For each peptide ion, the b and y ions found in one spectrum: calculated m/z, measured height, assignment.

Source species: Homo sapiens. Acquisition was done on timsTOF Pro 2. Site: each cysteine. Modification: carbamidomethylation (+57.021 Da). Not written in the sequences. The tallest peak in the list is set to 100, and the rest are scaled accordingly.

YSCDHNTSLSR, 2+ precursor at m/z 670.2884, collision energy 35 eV
262.151 92 y2
462.267 78 y4
526.160 65 b4
563.315 90 y5
663.219 72 b5
677.358 53 y6
777.262 68 b6
814.417 59 y7
878.310 76 b7
929.444 100 y8
965.342 18 b8
1176.506 44 y10

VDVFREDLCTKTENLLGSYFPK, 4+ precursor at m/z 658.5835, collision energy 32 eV
244.166 17 y2
554.297 7 y4
641.329 21 y5
682.337 31 b11²⁺
698.351 100 y6
698.877 29 y12²⁺
746.383 30 b6
797.383 34 b13²⁺
811.435 65 y7
854.404 24 b14²⁺
861.410 22 b7
910.946 16 b15²⁺
943.472 3 y16²⁺
974.494 22 b8
1039.515 14 b18²⁺
1134.525 12 b9
1235.573 9 b10
1268.652 8 y11

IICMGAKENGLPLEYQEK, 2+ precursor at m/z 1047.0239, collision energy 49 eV
696.320 77 y5
774.400 50 b7
809.404 80 y6
903.443 96 b8
906.457 65 y7
1187.591 100 b11
1319.648 78 y11
1575.801 76 y14

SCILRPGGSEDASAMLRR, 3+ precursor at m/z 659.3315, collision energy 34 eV
288.176 77 y4²⁺
361.154 40 b3
367.211 70 y6²⁺
402.729 62 y7²⁺
460.243 100 y8²⁺
575.345 26 y4
596.791 48 y11²⁺
625.301 91 y12²⁺
630.339 83 b5
646.382 6 y5
665.806 36 b13²⁺
673.828 89 y13²⁺
733.414 56 y6
751.878 60 y14²⁺
808.420 52 y15²⁺
901.438 37 b17²⁺
919.478 36 y8
1057.510 42 b10
1172.536 38 b11
1243.574 31 b12

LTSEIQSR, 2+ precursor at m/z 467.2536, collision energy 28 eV
390.210 100 y3
503.294 81 y4
632.336 45 y5
719.368 59 y6
820.416 66 y7

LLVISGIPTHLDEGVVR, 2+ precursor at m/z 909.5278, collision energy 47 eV
227.175 100 b2
526.360 37 b5
696.465 37 b7
787.431 33 y7
1122.590 50 y10

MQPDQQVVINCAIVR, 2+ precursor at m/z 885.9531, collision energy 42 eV
274.187 55 y2
387.271 77 y3
458.309 52 y4
472.186 89 b4
600.245 41 b5
618.339 50 y5
728.303 28 b6
732.382 59 y6
827.372 42 b7
845.466 37 y7
926.440 50 b8
944.535 45 y8
1039.524 23 b9
1043.603 100 y9
1153.567 33 b10
1171.662 49 y10
1299.720 37 y11
1313.598 36 b11
1414.747 76 y12
1511.800 37 y13
1639.858 37 y14

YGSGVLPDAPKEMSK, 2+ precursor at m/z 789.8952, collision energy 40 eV
365.185 37 y3
464.214 45 b5
494.228 52 y4
577.298 41 b6
622.323 100 y5
719.376 30 y6
789.378 44 b8
790.413 44 y7
905.440 11 y8
1002.492 56 y9
1115.577 12 y10
1214.605 57 b12
1214.645 8 y11
1271.666 44 y12
1415.720 17 y14